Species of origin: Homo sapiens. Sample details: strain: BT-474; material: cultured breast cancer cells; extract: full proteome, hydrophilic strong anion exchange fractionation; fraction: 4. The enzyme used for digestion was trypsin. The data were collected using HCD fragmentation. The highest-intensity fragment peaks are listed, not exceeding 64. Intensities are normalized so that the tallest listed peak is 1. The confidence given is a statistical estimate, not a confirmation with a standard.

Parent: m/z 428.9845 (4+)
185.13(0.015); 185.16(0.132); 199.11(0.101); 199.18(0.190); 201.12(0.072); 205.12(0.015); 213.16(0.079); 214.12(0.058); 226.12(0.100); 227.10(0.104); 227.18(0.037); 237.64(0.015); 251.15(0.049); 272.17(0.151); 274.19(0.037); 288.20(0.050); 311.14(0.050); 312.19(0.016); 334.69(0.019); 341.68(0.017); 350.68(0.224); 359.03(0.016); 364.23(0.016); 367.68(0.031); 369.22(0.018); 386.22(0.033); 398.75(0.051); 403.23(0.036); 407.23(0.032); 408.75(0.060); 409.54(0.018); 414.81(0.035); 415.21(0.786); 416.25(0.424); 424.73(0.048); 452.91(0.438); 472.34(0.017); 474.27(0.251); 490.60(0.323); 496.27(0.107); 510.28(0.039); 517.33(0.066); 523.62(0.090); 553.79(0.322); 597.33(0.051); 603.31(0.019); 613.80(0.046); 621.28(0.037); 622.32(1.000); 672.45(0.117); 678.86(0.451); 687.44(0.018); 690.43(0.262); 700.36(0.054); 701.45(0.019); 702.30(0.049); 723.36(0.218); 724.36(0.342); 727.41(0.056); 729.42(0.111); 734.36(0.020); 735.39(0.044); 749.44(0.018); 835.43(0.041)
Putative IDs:
#1 (carb)-TVIIHDRPDITHPR (very high)
Elemental formula: C74H121N25O22 | Precursor error: -1.7 ppm | Share of listed intensity explained: 58% | Bond coverage: 11 of 13 | Protein match: SAFB-like transcription modulator (SLTM, Q9NWH9) | Location: 855-868 | Organism: Homo sapiens | Neutral mass: 1711.909 Da
Fragment matches:
185.13(0.015) ?; 185.16(0.132) int(VI-28); 199.11(0.101) ?; 199.18(0.190) int(II-28); 201.12(0.072) ?; 205.12(0.015) y3^2+; 213.16(0.079) int(VI); 214.12(0.058) ?; 226.12(0.100) b2-18; 227.10(0.104) ?; 227.18(0.037) int(II); 237.64(0.015) ?; 251.15(0.049) int(IH); 272.17(0.151) y2; 274.19(0.037) ?; 288.20(0.050) ?; 311.14(0.050) ?; 312.19(0.016) y5^2+; 334.69(0.019) ?; 341.68(0.017) ?; 350.68(0.224) ?; 359.03(0.016) ?; 364.23(0.016) int(IIH); 367.68(0.031) ?; 369.22(0.018) ?; 386.22(0.033) ?; 398.75(0.051) ?; 403.23(0.036) ?; 407.23(0.032) ?; 408.75(0.060) ?; 409.54(0.018) ?; 414.81(0.035) ?; 415.21(0.786) y10^3+; 416.25(0.424) ?; 424.73(0.048) p-17^4+; 452.91(0.438) y11^3+; 472.34(0.017) ?; 474.27(0.251) ?; 490.60(0.323) y12^3+; 496.27(0.107) y8^2+; 510.28(0.039) y4; 517.33(0.066) ?; 523.62(0.090) y13^3+; 553.79(0.322) y9^2+; 597.33(0.051) ?; 603.31(0.019) ?; 613.80(0.046) y10-17^2+; 621.28(0.037) ?; 622.32(1.000) y10^2+; 672.45(0.117) ?; 678.86(0.451) y11^2+; 687.44(0.018) ?; 690.43(0.262) ?; 700.36(0.054) ?; 701.45(0.019) ?; 702.30(0.049) ?; 723.36(0.218) ?; 724.36(0.342) ?; 727.41(0.056) ?; 729.42(0.111) ?; 734.36(0.020) ?; 735.39(0.044) y12^2+; 749.44(0.018) ?; 835.43(0.041) y7